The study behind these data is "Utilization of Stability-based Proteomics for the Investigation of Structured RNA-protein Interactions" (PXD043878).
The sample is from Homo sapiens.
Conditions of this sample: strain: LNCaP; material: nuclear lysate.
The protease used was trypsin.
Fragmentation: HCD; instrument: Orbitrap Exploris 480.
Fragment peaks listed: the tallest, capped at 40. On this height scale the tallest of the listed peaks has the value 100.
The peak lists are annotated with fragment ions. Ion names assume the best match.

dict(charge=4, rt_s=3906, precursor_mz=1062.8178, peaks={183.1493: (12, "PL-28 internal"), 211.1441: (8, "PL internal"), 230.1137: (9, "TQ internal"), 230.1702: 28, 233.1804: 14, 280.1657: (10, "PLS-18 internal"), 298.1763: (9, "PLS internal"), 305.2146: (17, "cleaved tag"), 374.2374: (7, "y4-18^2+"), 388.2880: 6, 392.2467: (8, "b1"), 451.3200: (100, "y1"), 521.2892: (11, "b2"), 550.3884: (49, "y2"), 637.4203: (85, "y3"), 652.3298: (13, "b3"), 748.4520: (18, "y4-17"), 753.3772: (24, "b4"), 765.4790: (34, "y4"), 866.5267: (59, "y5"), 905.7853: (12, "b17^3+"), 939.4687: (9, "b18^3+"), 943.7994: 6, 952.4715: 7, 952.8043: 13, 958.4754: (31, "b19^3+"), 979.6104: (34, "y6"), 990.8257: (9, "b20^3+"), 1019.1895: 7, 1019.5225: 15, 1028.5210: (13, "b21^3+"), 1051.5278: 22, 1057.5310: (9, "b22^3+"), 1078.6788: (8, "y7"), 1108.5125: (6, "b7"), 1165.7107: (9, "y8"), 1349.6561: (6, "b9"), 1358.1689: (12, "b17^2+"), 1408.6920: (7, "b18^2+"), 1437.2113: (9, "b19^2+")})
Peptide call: [+304.2071]-SEMTPEELQK[+304.2071]REEEEFNTGPLSVLTQSVK[+304.2071] (0.99)
Explained intensity: 85%; Cleavages seen: 18 of 28; Protein's organism: Homo sapiens; Observed mass: 4247.242 Da; Residues whose order the peaks leave open: P5-E7, L8-Q9, K10-N17